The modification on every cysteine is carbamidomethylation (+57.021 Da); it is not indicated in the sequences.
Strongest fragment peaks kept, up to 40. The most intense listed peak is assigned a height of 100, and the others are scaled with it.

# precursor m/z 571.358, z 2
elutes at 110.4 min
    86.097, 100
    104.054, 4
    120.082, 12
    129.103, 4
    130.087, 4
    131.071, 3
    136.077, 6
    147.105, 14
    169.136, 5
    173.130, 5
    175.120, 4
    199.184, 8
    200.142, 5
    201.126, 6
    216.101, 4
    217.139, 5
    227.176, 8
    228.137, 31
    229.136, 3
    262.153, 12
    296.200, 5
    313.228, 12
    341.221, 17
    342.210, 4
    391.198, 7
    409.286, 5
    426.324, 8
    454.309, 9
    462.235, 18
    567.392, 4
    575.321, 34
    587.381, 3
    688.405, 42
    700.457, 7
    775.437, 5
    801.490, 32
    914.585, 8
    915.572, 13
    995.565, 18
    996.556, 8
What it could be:
1) GGLLLLLAESR - 99%
Elemental formula: C51H92N14O15; Matched intensity: 70%; Backbone bonds with an ion: 8 of 10; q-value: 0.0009; Protein: Surfeit locus protein 4 (SURF4, O15260); Position in protein: 125-135; Neutral mass: 1140.701 Da; Termini: one end was not made by the enzyme; Residues whose order the peaks leave open: G1-L3
Peak labels: {"Imm-L/I": 86.097, "y1": 175.120, "int. LL-CO": 199.184, "a3": 200.142, "int. LL": 227.176, "b3": 228.137, "y2": 262.153, "a4": 313.228, "b4": 341.221, "y3": 391.198, "b5": 454.309, "y4": 462.235, "b6": 567.392, "y5": 575.321, "y6": 688.405, "y7": 801.490, "y8": 914.585}

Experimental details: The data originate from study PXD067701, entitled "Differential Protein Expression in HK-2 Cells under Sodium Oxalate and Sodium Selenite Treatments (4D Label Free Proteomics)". Sampled organism(s): Homo sapiens. Recorded for this sample: strain: HK-2; material: cells. Proteins were proteolysed with trypsin. Precursors were fragmented using HCD; instrument: Q Exactive.